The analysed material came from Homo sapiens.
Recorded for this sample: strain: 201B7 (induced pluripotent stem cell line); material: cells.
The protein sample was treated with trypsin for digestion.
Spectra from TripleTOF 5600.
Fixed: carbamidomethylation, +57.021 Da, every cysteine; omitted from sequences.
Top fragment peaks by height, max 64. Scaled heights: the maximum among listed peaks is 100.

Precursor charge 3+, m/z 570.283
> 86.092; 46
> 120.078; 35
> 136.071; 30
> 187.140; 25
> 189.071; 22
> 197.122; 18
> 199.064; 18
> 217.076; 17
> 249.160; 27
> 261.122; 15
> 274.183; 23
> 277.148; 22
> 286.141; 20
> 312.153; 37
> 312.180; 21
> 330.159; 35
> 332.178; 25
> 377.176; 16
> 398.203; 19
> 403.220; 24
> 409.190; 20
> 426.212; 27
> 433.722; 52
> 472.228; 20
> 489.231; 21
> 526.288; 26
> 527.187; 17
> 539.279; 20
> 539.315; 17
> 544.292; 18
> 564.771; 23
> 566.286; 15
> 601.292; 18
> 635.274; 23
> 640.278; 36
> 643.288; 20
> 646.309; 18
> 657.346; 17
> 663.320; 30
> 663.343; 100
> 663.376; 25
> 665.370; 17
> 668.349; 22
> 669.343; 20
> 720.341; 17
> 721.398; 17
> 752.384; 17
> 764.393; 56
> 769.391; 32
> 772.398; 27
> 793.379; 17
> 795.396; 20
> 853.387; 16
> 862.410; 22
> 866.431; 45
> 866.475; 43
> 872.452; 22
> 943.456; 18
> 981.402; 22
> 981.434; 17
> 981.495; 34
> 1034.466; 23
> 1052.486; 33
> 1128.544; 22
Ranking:
#1 DTLLTLAGCTPYEVR: 0.99
Mods: only the fixed ones
Formula: C74H121N19O25S
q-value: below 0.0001
Protein match: Probable E3 ubiquitin-protein ligase IRF2BPL (IRF2BPL, Q9H1B7)
Measured neutral mass: 1707.827 Da
Fragment ions:
> 86.092; 46 (none)
> 120.078; 35 (none)
> 136.071; 30 (none)
> 187.140; 25 (none)
> 189.071; 22 (none)
> 197.122; 18 (none)
> 199.064; 18 (none)
> 217.076; 17 (b2)
> 249.160; 27 (none)
> 261.122; 15 (none)
> 274.183; 23 (y2)
> 277.148; 22 (none)
> 286.141; 20 (none)
> 312.153; 37 (b3-H2O)
> 312.180; 21 (none)
> 330.159; 35 (b3)
> 332.178; 25 (y5++)
> 377.176; 16 (none)
> 398.203; 19 (none)
> 403.220; 24 (y3)
> 409.190; 20 (none)
> 426.212; 27 (none)
> 433.722; 52 (none)
> 472.228; 20 (none)
> 489.231; 21 (int(PYEV))
> 526.288; 26 (b5-H2O)
> 527.187; 17 (none)
> 539.279; 20 (none)
> 539.315; 17 (none)
> 544.292; 18 (b5)
> 564.771; 23 (none)
> 566.286; 15 (y4)
> 601.292; 18 (none)
> 635.274; 23 (none)
> 640.278; 36 (none)
> 643.288; 20 (none)
> 646.309; 18 (y5-NH3)
> 657.346; 17 (none)
> 663.320; 30 (none)
> 663.343; 100 (y5)
> 663.376; 25 (none)
> 665.370; 17 (none)
> 668.349; 22 (none)
> 669.343; 20 (none)
> 720.341; 17 (none)
> 721.398; 17 (none)
> 752.384; 17 (none)
> 764.393; 56 (y6)
> 769.391; 32 (none)
> 772.398; 27 (none)
> 793.379; 17 (none)
> 795.396; 20 (none)
> 853.387; 16 (none)
> 862.410; 22 (none)
> 866.431; 45 (none)
> 866.475; 43 (none)
> 872.452; 22 (none)
> 943.456; 18 (none)
> 981.402; 22 (none)
> 981.434; 17 (y8)
> 981.495; 34 (none)
> 1034.466; 23 (y9-H2O)
> 1052.486; 33 (y9)
> 1128.544; 22 (none)